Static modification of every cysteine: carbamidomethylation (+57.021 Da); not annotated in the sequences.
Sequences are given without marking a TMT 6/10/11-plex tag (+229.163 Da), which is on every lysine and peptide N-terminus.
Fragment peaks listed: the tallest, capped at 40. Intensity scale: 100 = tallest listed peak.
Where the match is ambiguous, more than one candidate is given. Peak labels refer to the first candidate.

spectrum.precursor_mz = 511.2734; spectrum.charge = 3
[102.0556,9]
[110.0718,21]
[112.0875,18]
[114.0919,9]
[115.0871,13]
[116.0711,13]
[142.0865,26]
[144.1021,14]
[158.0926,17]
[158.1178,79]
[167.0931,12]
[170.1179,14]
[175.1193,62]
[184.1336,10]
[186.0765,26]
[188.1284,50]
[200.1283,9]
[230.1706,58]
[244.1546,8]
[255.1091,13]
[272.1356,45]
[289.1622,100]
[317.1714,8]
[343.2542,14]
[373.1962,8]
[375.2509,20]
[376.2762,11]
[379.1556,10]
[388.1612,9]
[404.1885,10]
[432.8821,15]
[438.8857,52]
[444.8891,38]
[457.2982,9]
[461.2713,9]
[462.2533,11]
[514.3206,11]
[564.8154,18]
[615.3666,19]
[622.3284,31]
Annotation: 175.1193 [y1] | 289.1622 [y2] | 404.1885 [y3] | 343.2542 [b1] | 457.2982 [b2] | 514.3206 [b3] | 615.3666 [b4] | 564.8154 [b8²⁺] | 622.3284 [b9²⁺] | 158.0926 [y1-NH3] | 272.1356 [y2-NH3] | 102.0556 [imm(E)] | 112.0875 [imm(R-NH3)] | 230.1706 [intact tag]
Top hit: LNGTLREDDNR
Match confidence: firm
Monoisotopic mass: 1530.7953 Da | Mass error: +2.0 ppm | Bond coverage: 7 of 10 | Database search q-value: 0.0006 | Measured neutral mass: 1530.798 Da | Order not shown by the fragments: L5-D8

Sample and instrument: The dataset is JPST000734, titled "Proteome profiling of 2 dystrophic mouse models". Sample source (organism): Mus musculus. Sample conditions: strain: C57BL/6 background; material: tibialis anterior muscle; health: mixed: healthy and Duchenne muscular dystrophy models; time: 16 weeks of age; multiplexed genotypes: wild type, mdx, mdx52 (3 mice each); fraction: IEF fraction 52. Proteins were digested with trypsin. MS/MS on Q Exactive, fragmentation by HCD.